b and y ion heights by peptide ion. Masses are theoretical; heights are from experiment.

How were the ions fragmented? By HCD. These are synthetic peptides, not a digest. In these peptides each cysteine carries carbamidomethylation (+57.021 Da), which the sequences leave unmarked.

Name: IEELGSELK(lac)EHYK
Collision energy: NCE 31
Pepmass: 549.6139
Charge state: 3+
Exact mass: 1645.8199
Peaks
{147.113, 0.427} [y1],
{224.121, 0.022} [y3^2],
{243.134, 1.000} [b2],
{310.176, 0.366} [y2],
{372.177, 0.237} [b3],
{388.701, 0.015} [y5^2],
{445.243, 0.107} [y6^2],
{447.235, 0.273} [y3],
{509.764, 0.058} [y7^2],
{536.282, 0.011} [b9^2],
{553.280, 0.160} [y8^2],
{576.278, 0.481} [y4],
{581.791, 0.430} [y9^2],
{638.333, 0.411} [y10^2],
{702.854, 0.255} [y11^2],
{758.357, 0.243} [b7],
{767.375, 0.302} [y12^2],
{776.394, 0.594} [y5],
{889.478, 0.369} [y6],
{1018.520, 0.269} [y7],
{1071.557, 0.010} [b9],
{1105.552, 0.136} [y8],
{1162.574, 0.661} [y9],
{1275.658, 0.078} [y10]

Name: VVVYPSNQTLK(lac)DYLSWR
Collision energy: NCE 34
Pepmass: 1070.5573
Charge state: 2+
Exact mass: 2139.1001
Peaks
{175.119, 0.449} [y1],
{199.144, 1.000} [b2],
{298.213, 0.298} [b3],
{361.198, 0.070} [y2],
{448.230, 0.133} [y3],
{561.314, 0.092} [y4],
{724.378, 0.314} [y5],
{839.405, 0.159} [y6],
{1039.521, 0.138} [y7],
{1152.605, 0.117} [y8],
{1253.652, 0.104} [y9],
{1381.711, 0.040} [y10],
{1495.754, 0.042} [y11],
{1679.839, 0.193} [y13]

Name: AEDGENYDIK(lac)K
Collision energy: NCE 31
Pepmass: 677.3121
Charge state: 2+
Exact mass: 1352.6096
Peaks
{147.113, 0.549} [y1],
{201.087, 1.000} [b2],
{316.114, 0.251} [b3],
{347.229, 0.843} [y2],
{369.705, 0.002} [y5^2],
{373.135, 0.160} [b4],
{460.313, 0.349} [y3],
{491.248, 0.008} [y7^2],
{502.178, 0.076} [b5],
{575.340, 0.425} [y4],
{577.272, 0.015} [y9^2],
{604.259, 0.001} [b10^2],
{616.221, 0.017} [b6],
{641.794, 0.012} [y10^2],
{738.403, 0.277} [y5],
{779.284, 0.063} [b7],
{852.446, 0.414} [y6],
{894.311, 0.032} [b8],
{981.489, 0.139} [y7],
{1038.510, 0.322} [y8],
{1153.537, 0.580} [y9],
{1282.580, 0.001} [y10]